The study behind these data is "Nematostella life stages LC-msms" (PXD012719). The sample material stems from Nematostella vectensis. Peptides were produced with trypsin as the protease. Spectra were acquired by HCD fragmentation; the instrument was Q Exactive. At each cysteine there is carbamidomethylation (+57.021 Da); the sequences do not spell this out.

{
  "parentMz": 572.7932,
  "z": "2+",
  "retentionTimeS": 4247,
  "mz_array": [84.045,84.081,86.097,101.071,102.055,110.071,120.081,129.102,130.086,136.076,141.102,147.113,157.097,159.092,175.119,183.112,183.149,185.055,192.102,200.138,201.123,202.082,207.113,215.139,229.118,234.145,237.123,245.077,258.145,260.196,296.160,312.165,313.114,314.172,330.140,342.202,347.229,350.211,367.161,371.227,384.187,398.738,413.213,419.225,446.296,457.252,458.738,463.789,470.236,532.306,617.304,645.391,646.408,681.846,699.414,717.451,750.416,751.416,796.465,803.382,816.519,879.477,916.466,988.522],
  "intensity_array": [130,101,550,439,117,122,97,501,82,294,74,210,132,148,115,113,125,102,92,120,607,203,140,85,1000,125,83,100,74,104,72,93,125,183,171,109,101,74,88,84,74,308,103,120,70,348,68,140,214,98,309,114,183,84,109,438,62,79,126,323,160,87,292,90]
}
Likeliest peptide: VELWFGHEK
Conf.: very high
Modifications: none
Elemental formula: C55H77N13O14
Monoisotopic mass: 1143.5713 Da
Mass error: +0.5 ppm
Share of listed intensity explained: 46%
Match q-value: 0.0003
Organism: Nematostella vectensis
Measured neutral mass: 1143.572 Da
Stretches of unproven order: V1-E2, H7-E8
Marked peaks: 84.045 is imm. E-H2O, 84.081 is imm. K-NH3, 86.097 is imm. L/I, 102.055 is imm. E, 110.071 is imm. H, 120.081 is imm. F, 129.102 is y1-H2O, 130.086 is y1-NH3, 147.113 is y1, 159.092 is imm. W, 201.123 is a2, 229.118 is b2, 258.145 is y2-H2O, 342.202 is b3, 413.213 is y3, 458.738 is y7++, 470.236 is y4, 617.304 is y5, 803.382 is y6, 916.466 is y7